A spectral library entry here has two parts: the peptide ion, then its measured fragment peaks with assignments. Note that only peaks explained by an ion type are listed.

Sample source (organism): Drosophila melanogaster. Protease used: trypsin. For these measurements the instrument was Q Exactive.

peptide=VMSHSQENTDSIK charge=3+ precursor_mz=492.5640
mz:104.053 | rel_int:15 | annotation:immonium M
mz:110.071 | rel_int:100 | annotation:immonium H
mz:129.102 | rel_int:29 | annotation:y1-H2O
mz:130.086 | rel_int:38 | annotation:y1-NH3
mz:147.113 | rel_int:58 | annotation:y1
mz:197.104 | rel_int:9 | annotation:int. SH-CO
mz:203.121 | rel_int:72 | annotation:a2
mz:225.098 | rel_int:84 | annotation:int. SH
mz:231.116 | rel_int:12 | annotation:b2
mz:338.129 | rel_int:10 | annotation:int. MSH-H2O
mz:347.228 | rel_int:38 | annotation:y3
mz:356.138 | rel_int:16 | annotation:int. MSH
mz:462.255 | rel_int:19 | annotation:y4
mz:579.772 | rel_int:26 | annotation:y10(2+)
mz:677.345 | rel_int:18 | annotation:y6
mz:688.807 | rel_int:18 | annotation:y12(2+)
mz:806.382 | rel_int:15 | annotation:y7
mz:1021.476 | rel_int:68 | annotation:y9
mz:1141.516 | rel_int:43 | annotation:y10-NH3
mz:1227.548 | rel_int:30 | annotation:y11-H2O
mz:1245.578 | rel_int:65 | annotation:y11
mz:1359.585 | rel_int:68 | annotation:y12-NH3
Chance of being right: 0.99

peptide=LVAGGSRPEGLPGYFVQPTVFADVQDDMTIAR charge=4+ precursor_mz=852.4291
mz:120.081 | rel_int:100 | annotation:immonium F
mz:136.076 | rel_int:52 | annotation:immonium Y
mz:175.119 | rel_int:30 | annotation:y1
mz:185.165 | rel_int:53 | annotation:a2
mz:201.123 | rel_int:16 | annotation:int. TV
mz:213.160 | rel_int:26 | annotation:b2
mz:228.134 | rel_int:12 | annotation:int. VQ
mz:246.156 | rel_int:12 | annotation:y2
mz:318.147 | rel_int:13 | annotation:int. PGY
mz:460.289 | rel_int:13 | annotation:y4
mz:591.331 | rel_int:12 | annotation:y5
mz:631.306 | rel_int:11 | annotation:int. PTVFAD
mz:677.861 | rel_int:24 | annotation:b14(2+)
mz:692.335 | rel_int:13 | annotation:int. PGYFVQ
mz:706.350 | rel_int:24 | annotation:y6
mz:821.377 | rel_int:57 | annotation:y7
mz:932.400 | rel_int:13 | annotation:y8-NH3
mz:949.437 | rel_int:74 | annotation:y8
mz:1037.573 | rel_int:69 | annotation:b11
mz:1048.502 | rel_int:14 | annotation:y9
mz:1163.516 | rel_int:37 | annotation:y10
mz:1191.632 | rel_int:13 | annotation:b13
mz:1234.553 | rel_int:36 | annotation:y11
mz:1381.632 | rel_int:26 | annotation:y12
mz:1501.782 | rel_int:37 | annotation:b15
Chance of being right: 0.99

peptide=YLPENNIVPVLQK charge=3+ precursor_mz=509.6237
mz:129.102 | rel_int:19 | annotation:y1-H2O
mz:130.086 | rel_int:8 | annotation:y1-NH3
mz:136.076 | rel_int:58 | annotation:immonium Y
mz:147.113 | rel_int:19 | annotation:y1
mz:169.134 | rel_int:9 | annotation:int. VP-CO
mz:197.129 | rel_int:19 | annotation:int. VP
mz:227.102 | rel_int:8 | annotation:int. PE
mz:249.159 | rel_int:47 | annotation:a2
mz:258.145 | rel_int:6 | annotation:y2-NH3
mz:275.170 | rel_int:9 | annotation:y2
mz:277.154 | rel_int:11 | annotation:b2
mz:292.689 | rel_int:5 | annotation:y5(2+)
mz:341.145 | rel_int:7 | annotation:int. PEN
mz:388.256 | rel_int:18 | annotation:y3
mz:438.267 | rel_int:7 | annotation:int. PVLQ
mz:455.188 | rel_int:36 | annotation:int. PENN
mz:487.318 | rel_int:7 | annotation:y4
mz:568.273 | rel_int:13 | annotation:int. PENNI
mz:584.377 | rel_int:100 | annotation:y5
mz:617.294 | rel_int:6 | annotation:b5
mz:683.442 | rel_int:25 | annotation:y6
mz:731.332 | rel_int:13 | annotation:b6
Chance of being right: 0.99